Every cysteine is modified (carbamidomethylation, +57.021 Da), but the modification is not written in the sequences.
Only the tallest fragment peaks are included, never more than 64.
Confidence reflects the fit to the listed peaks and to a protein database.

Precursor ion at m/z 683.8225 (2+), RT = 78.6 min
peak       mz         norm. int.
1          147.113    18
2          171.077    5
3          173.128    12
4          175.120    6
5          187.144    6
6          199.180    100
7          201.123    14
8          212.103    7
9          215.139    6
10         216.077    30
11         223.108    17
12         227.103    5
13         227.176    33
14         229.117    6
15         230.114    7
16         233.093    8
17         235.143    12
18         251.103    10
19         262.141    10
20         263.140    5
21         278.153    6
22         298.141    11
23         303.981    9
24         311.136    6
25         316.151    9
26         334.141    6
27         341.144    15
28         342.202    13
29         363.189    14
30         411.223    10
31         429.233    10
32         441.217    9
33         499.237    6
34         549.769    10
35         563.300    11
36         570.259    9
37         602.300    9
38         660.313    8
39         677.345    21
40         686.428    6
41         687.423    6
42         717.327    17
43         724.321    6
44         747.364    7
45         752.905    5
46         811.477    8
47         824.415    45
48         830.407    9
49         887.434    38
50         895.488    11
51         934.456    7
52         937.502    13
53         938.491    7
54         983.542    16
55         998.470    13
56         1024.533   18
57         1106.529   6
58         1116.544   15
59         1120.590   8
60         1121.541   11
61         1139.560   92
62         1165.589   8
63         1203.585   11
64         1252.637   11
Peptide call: YSTQGLFEYMK - almost certain
Modifications: none
Molecular formula: C63H91N13O19S
Calculated mass: 1365.6275 Da
Matched intensity: 21%
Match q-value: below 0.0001
Source protein: Tubulin-specific chaperone D (TBCD, Q28205)
Protein's organism: Bos taurus
Residues the ladder does not order: Y1-S2, T3-Q4
Fragment assignments: 147.113 = y1, 223.108 = a2, 233.093 = b2-H2O, 251.103 = b2, 278.153 = y2, 334.141 = b3-H2O, 441.217 = y3, 549.769 = y9-H2O++, 570.259 = y4, 717.327 = y5, 830.407 = y6, 887.434 = y7, 998.470 = y8-NH3, 1116.544 = y9

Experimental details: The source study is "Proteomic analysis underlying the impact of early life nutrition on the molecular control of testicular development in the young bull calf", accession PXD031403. Organism(s): Bos taurus. The sample: material: testes parenchyma. Enzyme used for proteolysis: trypsin. Which instrument and fragmentation? Q Exactive and HCD.